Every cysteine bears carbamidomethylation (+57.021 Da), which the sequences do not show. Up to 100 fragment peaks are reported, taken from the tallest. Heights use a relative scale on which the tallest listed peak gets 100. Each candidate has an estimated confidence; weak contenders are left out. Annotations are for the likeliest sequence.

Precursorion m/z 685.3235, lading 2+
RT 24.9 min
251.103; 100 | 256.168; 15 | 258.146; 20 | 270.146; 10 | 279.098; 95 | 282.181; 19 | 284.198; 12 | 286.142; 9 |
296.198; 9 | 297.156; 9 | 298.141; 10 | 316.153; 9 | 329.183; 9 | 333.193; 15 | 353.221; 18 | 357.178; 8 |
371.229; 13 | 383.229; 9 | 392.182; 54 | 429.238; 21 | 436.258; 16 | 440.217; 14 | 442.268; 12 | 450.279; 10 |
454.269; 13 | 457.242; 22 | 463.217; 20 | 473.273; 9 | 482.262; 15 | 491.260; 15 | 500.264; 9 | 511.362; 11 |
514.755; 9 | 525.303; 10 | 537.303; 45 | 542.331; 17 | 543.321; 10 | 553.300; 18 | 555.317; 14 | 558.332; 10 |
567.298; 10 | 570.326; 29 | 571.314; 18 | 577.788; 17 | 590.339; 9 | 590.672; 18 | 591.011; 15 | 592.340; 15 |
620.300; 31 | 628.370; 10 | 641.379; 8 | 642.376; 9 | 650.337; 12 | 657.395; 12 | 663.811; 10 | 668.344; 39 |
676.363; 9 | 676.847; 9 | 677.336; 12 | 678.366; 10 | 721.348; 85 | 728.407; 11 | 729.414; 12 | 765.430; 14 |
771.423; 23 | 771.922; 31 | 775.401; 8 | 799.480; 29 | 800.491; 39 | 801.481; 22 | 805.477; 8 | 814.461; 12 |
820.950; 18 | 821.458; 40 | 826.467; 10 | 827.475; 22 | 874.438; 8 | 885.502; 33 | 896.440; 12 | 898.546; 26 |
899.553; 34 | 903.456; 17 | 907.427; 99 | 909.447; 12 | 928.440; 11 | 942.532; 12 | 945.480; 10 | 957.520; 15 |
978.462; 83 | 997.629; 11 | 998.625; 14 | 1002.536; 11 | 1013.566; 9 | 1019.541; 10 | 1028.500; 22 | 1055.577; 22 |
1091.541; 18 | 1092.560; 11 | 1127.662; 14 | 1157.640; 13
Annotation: y5 (491.260) | y6 +E (620.300) | y7 +T (721.348) | y8 +W (907.427) | y9 +A (978.462) | y10 +L (1091.541) | b2 +DY (279.098) | b3 +L (392.182) | b4 +A (463.217) | a2 (251.103)
Peptide candidates:
  DYLAWTETSGAR - 99%
PTMs: none
Molecular formula: C60H88N16O21
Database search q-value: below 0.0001
Order not fixed by the main ion series: D1-Y2, T8-R12
Probable second peptide in the scan: GIIKVGEEVEVVGLRPTQK (3+), giving b3 (284.198) | y4 (473.273) | b5 (511.362) | y7 (799.480) | b8 (826.467) | y8 (898.546)

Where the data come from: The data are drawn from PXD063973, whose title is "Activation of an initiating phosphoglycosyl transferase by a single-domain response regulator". The sample was prepared from Myxococcus xanthus DK 1622. Proteins were subjected to digestion with trypsin. Recorded with HCD fragmentation (instrument: Orbitrap Exploris 480).